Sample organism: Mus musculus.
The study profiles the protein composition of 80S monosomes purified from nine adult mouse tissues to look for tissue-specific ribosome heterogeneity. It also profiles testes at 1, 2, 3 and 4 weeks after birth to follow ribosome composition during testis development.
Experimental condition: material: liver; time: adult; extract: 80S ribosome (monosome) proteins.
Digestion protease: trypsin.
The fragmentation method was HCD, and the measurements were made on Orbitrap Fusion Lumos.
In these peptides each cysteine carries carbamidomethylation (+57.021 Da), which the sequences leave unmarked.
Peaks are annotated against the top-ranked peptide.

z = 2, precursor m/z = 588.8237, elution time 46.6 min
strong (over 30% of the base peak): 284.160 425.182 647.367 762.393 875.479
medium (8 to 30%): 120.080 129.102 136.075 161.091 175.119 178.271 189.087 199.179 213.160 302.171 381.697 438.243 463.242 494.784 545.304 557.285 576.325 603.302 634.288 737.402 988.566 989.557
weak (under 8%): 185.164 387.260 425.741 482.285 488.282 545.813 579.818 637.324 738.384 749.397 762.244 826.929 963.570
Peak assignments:
463.242 → y3 +CRK
576.325 → y4 +L
647.367 → y5 +A
762.393 → y6 +D
381.697 → y6^2
875.479 → y7 +I
438.243 → y7^2
988.566 → y8 +L
494.784 → y8^2
545.304 → y9^2 +T
189.087 → b2 +ST
302.171 → b3 +L
129.102 → y1-H2O
284.160 → b3-H2O
161.091 → a2
579.818 → precursor-H2O^2
Sequence: STLIDALCRK
P(correct): 99%
Calculated monoisotopic mass: 1175.6332 Da
Precursor mass error: -0.3 ppm
Species: Mus musculus
Stretches of unproven order: C8-K10